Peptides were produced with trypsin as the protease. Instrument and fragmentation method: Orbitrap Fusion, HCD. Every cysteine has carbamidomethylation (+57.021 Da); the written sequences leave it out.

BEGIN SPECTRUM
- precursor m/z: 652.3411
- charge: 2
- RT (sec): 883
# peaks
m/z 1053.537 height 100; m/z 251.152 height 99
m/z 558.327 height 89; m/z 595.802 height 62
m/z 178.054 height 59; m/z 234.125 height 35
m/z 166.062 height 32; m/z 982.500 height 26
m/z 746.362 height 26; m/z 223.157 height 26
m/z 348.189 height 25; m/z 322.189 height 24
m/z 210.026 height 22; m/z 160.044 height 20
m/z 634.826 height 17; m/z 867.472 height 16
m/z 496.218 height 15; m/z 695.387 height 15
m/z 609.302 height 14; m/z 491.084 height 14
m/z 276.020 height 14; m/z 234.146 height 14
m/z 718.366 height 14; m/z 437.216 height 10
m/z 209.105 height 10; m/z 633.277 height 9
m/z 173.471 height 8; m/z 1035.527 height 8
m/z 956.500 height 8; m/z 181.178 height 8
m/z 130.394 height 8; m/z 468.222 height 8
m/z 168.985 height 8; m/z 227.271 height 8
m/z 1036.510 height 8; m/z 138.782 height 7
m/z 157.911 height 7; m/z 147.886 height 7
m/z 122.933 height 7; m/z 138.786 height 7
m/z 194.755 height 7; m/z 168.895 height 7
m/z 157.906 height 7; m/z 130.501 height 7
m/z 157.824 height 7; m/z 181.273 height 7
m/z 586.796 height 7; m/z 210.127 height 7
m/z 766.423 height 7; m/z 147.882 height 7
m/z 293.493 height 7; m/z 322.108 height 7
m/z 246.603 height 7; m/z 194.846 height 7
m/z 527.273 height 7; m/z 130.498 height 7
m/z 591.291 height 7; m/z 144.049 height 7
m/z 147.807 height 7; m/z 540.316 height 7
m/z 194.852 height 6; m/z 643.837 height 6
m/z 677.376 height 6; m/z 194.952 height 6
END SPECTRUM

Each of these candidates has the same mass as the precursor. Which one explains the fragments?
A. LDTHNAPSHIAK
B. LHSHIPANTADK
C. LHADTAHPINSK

Answer: C (LHADTAHPINSK). For the b and y ions, the match counts are 1 for A, 4 for B and 16 for C.

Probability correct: 99%
Labelled peaks: 209.105 (int HA) | 223.157 (a2) | 234.146 (y2) | 251.152 (b2) | 322.189 (b3) | 348.189 (y3) | 437.216 (b4) | 527.273 (y10^2+) | 540.316 (y5-18) | 558.327 (y5) | 586.796 (y11-18^2+) | 591.291 (b6-18) | 595.802 (y11^2+) | 609.302 (b6) | 643.837 (precursor-17^2+) | 677.376 (y6-18) | 695.387 (y6) | 718.366 (a7) | 746.362 (b7) | 766.423 (y7) | 867.472 (y8) | 956.500 (b9) | 982.500 (y9) | 1035.527 (y10-18) | 1036.510 (y10-17) | 1053.537 (y10)